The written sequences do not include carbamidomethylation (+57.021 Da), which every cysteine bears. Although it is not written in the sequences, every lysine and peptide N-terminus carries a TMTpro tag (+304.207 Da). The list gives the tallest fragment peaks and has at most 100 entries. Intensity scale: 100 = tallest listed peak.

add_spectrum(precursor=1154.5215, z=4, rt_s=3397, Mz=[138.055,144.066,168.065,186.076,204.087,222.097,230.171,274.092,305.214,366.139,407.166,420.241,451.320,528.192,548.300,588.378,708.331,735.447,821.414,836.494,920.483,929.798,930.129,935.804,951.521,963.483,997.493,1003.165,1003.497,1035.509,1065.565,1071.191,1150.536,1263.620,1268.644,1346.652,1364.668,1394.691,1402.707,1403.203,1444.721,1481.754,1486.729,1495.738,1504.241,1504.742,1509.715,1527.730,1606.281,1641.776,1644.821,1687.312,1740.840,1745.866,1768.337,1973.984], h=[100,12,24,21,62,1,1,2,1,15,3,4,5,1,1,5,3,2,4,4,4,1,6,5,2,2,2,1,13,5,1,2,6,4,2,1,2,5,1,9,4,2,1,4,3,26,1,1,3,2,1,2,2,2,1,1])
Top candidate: DQCIVDDITYNVNDTFHK with an N-glycan of about 1810 Da, composition not settled
How sure: 0.90
Precursor neutral mass: 4614.057 Da
Assignments:
138.055  HexNAc fragment oxonium
204.087  HexNAc oxonium
1504.742  Y1²⁺
168.065  HexNAc-2H2O oxonium
186.076  HexNAc-H2O oxonium
366.139  HexHexNAc oxonium
1003.497  Y1³⁺
144.066  HexNAc fragment oxonium
1403.203  Y0²⁺
1150.536  b7
935.804  Y0³⁺
1035.509  b6
588.378  y2
451.320  y1
836.494  y4
1263.620  b8
420.241  b1
920.483  b5
821.414  b4
1606.281  Y2²⁺
708.331  b3
1071.191  Y2³⁺
951.521  y5
1364.668  b9
1687.312  Y3²⁺
735.447  y3
1641.776  b11
1740.840  b12
1527.730  b10
1768.337  Y4²⁺
528.192  Hex2HexNAc oxonium
1065.565  y6
1509.715  b10-H2O
548.300  b2
1346.652  b9-H2O
305.214  cleaved tag

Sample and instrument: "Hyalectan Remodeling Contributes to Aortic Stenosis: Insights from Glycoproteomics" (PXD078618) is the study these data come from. The analysed material came from Homo sapiens. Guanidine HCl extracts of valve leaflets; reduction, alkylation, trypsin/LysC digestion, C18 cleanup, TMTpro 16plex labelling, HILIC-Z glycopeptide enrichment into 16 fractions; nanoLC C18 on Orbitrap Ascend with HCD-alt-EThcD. Sample conditions: material: aortic valve leaflet; extract: guanidine HCl extract, glycopeptide enriched (HILIC-Z); multiplexed groups: control valve, noncalcified and calcified regions of diseased valve, pooled reference. Protease: trypsin. MS instrument: Orbitrap Ascend | fragmentation: HCD.